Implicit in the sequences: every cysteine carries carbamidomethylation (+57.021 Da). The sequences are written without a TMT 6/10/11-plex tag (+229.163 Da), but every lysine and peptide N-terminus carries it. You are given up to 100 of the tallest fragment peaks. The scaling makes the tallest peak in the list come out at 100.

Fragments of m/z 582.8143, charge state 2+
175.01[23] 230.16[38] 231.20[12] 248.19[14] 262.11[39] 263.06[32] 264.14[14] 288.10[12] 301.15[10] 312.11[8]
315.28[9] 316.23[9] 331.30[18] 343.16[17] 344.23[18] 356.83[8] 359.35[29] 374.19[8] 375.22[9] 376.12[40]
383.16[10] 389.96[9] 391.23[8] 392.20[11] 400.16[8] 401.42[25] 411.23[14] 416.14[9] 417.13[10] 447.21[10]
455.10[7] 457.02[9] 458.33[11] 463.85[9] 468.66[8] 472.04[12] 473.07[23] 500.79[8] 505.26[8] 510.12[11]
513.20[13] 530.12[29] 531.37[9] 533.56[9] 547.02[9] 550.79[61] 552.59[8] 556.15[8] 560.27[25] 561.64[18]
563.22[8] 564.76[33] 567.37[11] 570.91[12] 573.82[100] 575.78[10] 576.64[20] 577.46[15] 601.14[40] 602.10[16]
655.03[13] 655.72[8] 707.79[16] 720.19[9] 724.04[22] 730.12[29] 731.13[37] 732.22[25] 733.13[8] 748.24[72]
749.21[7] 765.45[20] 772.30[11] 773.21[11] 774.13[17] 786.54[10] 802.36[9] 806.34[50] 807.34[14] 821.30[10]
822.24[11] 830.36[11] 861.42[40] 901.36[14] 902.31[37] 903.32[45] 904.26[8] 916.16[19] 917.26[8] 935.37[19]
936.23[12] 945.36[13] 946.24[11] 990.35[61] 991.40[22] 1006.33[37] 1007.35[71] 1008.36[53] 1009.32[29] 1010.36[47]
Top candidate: EGGQFLER
Confidence in the match: secure, 98%
Molecular formula: C48[13C]4H82N13[15N]O16; Theoretical neutral mass: 1163.6138 Da; Explained intensity: 25%; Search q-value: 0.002; Protein: PH and SEC7 domain-containing protein 3 (PSD3, Q9NYI0); Position in protein: 488-495; Species: Homo sapiens; Residues whose order the peaks leave open: none
Fragment annotation: 175.01 y1; 331.30 a1; 400.16 y3-NH3; 416.14 b2; 417.13 y3; 455.10 b3-H2O; 473.07 b3; 573.82 parent-H2O²⁺; 601.14 b4; 602.10 b4 isotope; 748.24 b5; 806.34 y7; 807.34 y7 isotope; 861.42 b6; 990.35 b7; 991.40 b7 isotope

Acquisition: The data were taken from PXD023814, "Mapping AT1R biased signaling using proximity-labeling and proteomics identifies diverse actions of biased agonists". Sampled organism(s): Homo sapiens. Sample conditions: material: cells (streptavidin-enriched proximity-labeled proteins); genotype: doxycycline-inducible AT1R-APEX overexpression; extract: biotin-streptavidin enrichment; method: TMT multiplexed labeling, Orbitrap. Digested with trypsin. The technique used to fragment the peptides was CID. Expect fragment mass errors of up to 0.5 m/z.